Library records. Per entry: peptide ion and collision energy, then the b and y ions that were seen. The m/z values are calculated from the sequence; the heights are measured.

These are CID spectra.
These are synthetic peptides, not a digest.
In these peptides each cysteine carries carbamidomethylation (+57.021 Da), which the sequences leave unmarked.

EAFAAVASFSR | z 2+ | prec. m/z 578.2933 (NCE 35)
(567.289 999)[y5] (496.251 919)[y4] (666.357 919)[y6] (737.394 605)[y7] (409.219 383)[y3]
(660.335 383)[b7] (808.431 333)[y8] (589.298 323)[b6] (490.230 313)[b5] (478.253 232)[y9++]
(955.500 172)[y9] (747.367 151)[b8] (262.151 121)[y2] (419.193 91)[b4] (348.155 81)[b3]
(894.436 61)[b9] (981.468 50)[b10] (201.087 40)[b2] (175.119 20)[y1] (513.772 10)[y10++]

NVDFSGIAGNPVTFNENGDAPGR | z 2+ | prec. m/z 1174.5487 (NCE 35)
(1373.644 999)[y13] (1544.709 460)[y15] (929.407 440)[y9] (1615.746 410)[y16] (975.453 270)[b10]
(1076.476 240)[y10] (733.352 160)[b7] (1487.687 160)[y14] (804.389 130)[b8] (1419.690 130)[b14]
(1948.867 120)[b19] (1785.851 110)[y18] (400.230 100)[y4] (686.322 80)[y7] (1067.993 80)[y21++]
(815.364 70)[y8] (1272.622 70)[b13] (572.279 60)[y6] (861.410 60)[b9] (1872.883 60)[y19]
(1533.733 40)[b15] (1776.819 40)[b17] (329.146 30)[b3] (936.945 30)[y19++] (1662.776 30)[b16]
(1728.830 30)[y17] (515.257 20)[y5] (563.246 20)[b5] (687.326 20)[y13++] (772.858 20)[y15++]
(893.429 20)[y18++] (1177.523 20)[y11] (620.267 10)[b6] (1072.506 10)[b11] (1276.592 10)[y12]

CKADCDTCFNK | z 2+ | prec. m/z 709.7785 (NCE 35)
(1130.424 999)[y9] (669.302 989)[y5] (944.360 619)[y7] (750.255 549)[b6] (1059.387 519)[y8]
(475.197 410)[b4] (568.255 220)[y4] (360.170 190)[b3] (629.763 180)[y10++] (636.726 140)[b10++]
(408.224 130)[y3] (635.228 130)[b5] (261.156 120)[y2] (289.133 120)[b2] (784.329 120)[y6]
(1011.333 120)[b8] (1158.401 120)[b9] (851.302 110)[b7] (1272.444 110)[b10] (579.704 90)[b9++]
(530.197 80)[y8++] (565.716 60)[y9++] (426.155 50)[b7++] (392.668 20)[y6++] (506.170 20)[b8++]
(335.155 10)[y5++] (375.631 10)[b6++]

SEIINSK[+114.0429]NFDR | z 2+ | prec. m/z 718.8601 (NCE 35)
(994.470 999)[y7] (610.823 500)[y9++] (880.427 490)[y6] (330.166 380)[b3] (554.281 350)[y8++]
(1107.554 340)[y8] (551.257 320)[y4] (793.395 190)[y5] (217.082 130)[b2] (443.250 120)[b4]
(437.214 110)[y3] (497.739 90)[y7++] (1262.601 80)[b10] (886.463 70)[b7] (290.146 60)[y2]
(443.735 60)[b7++] (557.293 60)[b5] (644.325 60)[b6] (1000.506 50)[b8] (1147.574 50)[b9]
(1220.638 40)[y9] (440.717 20)[y6++] (675.344 20)[y10++]

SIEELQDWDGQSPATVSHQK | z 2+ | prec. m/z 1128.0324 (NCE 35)
(867.468 999)[y8] (1440.687 869)[y13] (1139.580 819)[y11] (954.500 789)[y9] (1254.607 470)[y12]
(1555.714 410)[y14] (499.262 370)[y4] (699.378 230)[y6] (1388.596 220)[b12] (815.378 200)[b7]
(1027.974 200)[y18++] (1556.686 190)[b14] (598.331 150)[y5] (1001.457 150)[b8] (1116.484 150)[b9]
(1301.564 150)[b11] (963.453 140)[y17++] (898.932 120)[y16++] (572.293 110)[b5] (1082.559 100)[y10]
(1683.772 100)[y15] (412.230 80)[y3] (459.209 80)[b4] (700.351 80)[b6] (720.847 80)[y13++]
(1054.980 80)[b19++] (1756.802 80)[b16] (1980.893 60)[b18] (770.416 50)[y7] (1084.516 50)[y19++]
(1173.506 50)[b10] (1657.734 30)[b15] (1796.856 30)[y16] (627.807 20)[y12++] (1843.834 20)[b17]
(1925.899 20)[y17] (541.783 10)[y10++] (842.390 10)[y15++] (1485.649 10)[b13]